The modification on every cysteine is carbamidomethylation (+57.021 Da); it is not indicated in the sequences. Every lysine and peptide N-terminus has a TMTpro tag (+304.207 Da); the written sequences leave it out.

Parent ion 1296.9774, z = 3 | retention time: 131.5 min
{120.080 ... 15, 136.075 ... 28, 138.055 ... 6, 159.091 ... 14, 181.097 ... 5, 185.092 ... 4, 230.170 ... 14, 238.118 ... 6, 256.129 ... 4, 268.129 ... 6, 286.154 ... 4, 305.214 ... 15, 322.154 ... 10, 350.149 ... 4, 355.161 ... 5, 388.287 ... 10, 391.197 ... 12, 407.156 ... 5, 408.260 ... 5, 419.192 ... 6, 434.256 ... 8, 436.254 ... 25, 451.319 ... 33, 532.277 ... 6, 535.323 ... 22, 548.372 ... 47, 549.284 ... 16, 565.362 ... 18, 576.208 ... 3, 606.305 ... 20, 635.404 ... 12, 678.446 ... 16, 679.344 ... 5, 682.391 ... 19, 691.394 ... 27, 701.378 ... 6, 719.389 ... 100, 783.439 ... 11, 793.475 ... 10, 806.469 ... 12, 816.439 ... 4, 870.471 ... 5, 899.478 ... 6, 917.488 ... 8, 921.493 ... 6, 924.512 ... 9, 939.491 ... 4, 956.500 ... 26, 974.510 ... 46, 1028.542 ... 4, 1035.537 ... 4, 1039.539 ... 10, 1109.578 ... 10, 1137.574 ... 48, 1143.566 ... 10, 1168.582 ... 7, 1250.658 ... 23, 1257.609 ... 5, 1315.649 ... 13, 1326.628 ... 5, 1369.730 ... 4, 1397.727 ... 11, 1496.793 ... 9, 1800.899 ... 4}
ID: EDGLPTGYLFVWYQDPSTSLFEDMDLNK
Assignment confidence: secure
Modified residues: only the fixed ones | Chemical formula: C166[13C]14H264N34[15N]4O55S | Calculated mass: 3887.9101 Da | Matched intensity: 71% | Bond coverage: 20 of 27 | Source protein: Peptidyl-prolyl cis-trans isomerase FKBP10 (Fkbp10, Q61576) | Location: 485-512 | Species: Mus musculus | Precursor neutral mass: 3887.910 Da | Order not fixed by the main ion series: W12-D15, P16-L20
Assignments: 719.39 b4; 1137.57 b8; 974.51 b7; 451.32 y1; 136.08 Imm-Y; 691.39 a4; 956.50 b7-H2O; 1250.66 b9; 606.31 b3; 565.36 y2; 549.28 b2; 678.45 y3; 120.08 Imm-F; 305.21 whole tag; 159.09 Imm-W; 1315.65 y8; 1397.73 b10; 1039.54 y6; 793.48 y4; 322.15 internal WY-CO; 1109.58 a8; 924.51 y5; 1496.79 b11; 434.26 b1; 917.49 b6; 1168.58 y7; 419.19 internal PTGY; 701.38 b4-H2O; 899.48 b6-H2O; 532.28 internal PTGYL; 238.12 internal PTG-H2O; 679.34 internal PTGYLF; 407.16 internal YQD; 256.13 internal PTG; 1369.73 a10; 350.15 internal WY; 185.09 internal PS; 816.44 b5; 1800.90 y13; 286.15 internal VW

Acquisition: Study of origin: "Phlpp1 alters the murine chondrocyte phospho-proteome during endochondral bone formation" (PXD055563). Source organism: Mus musculus. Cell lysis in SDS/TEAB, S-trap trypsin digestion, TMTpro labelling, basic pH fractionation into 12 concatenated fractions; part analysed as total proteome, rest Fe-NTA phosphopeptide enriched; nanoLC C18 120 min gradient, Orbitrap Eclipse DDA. Peptides were produced with trypsin as the protease.